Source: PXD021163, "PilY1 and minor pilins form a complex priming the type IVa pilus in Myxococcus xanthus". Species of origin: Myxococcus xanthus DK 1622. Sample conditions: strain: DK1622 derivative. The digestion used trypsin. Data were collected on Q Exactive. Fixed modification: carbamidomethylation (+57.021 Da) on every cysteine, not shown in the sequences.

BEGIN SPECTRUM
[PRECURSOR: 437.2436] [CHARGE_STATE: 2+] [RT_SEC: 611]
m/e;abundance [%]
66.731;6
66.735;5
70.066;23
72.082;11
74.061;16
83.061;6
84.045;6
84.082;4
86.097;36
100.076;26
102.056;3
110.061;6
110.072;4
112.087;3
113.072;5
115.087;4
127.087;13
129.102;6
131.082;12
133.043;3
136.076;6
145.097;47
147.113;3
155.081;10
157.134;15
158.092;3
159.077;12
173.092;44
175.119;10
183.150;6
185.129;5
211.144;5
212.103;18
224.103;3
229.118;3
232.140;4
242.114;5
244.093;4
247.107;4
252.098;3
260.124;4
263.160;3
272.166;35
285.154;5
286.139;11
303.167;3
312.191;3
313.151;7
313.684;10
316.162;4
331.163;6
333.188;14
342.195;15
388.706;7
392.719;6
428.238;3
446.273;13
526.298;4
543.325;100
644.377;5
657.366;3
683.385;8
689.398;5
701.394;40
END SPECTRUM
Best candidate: ATGTPLTGR (confidence 0.99)
Chemical formula: C36H64N12O13 | Calculated monoisotopic mass: 872.4716 Da | Precursor mass error: +1.2 ppm | Observed mass: 872.473 Da | Order not shown by the fragments: A1-T2
Peak identities:
  70.066 imm(P)
  74.061 imm(T)
  86.097 imm(L/I)
  112.087 imm(R-NH3)
  131.082 int. TG-CO
  145.097 a2+
  155.081 b2-H2O+
  158.092 y1-NH3+
  159.077 int. TG
  173.092 b2+
  175.119 y1+
  183.150 int. PL-CO
  211.144 int. PL
  212.103 b3-H2O+
  232.140 y2+
  242.114 int. TGT-H2O
  260.124 int. TGT
  263.160 y5-H2O++
  272.166 y5++
  303.167 a4+
  312.191 int. TPL
  313.151 b4-H2O+
  313.684 y6-H2O++
  316.162 y3-NH3+
  331.163 b4+
  333.188 y3+
  342.195 y7-H2O++
  392.719 y8-H2O++
  428.238 p-H2O++
  446.273 y4+
  526.298 y5-NH3+
  543.325 y5+
  644.377 y6+
  683.385 y7-H2O+
  701.394 y7+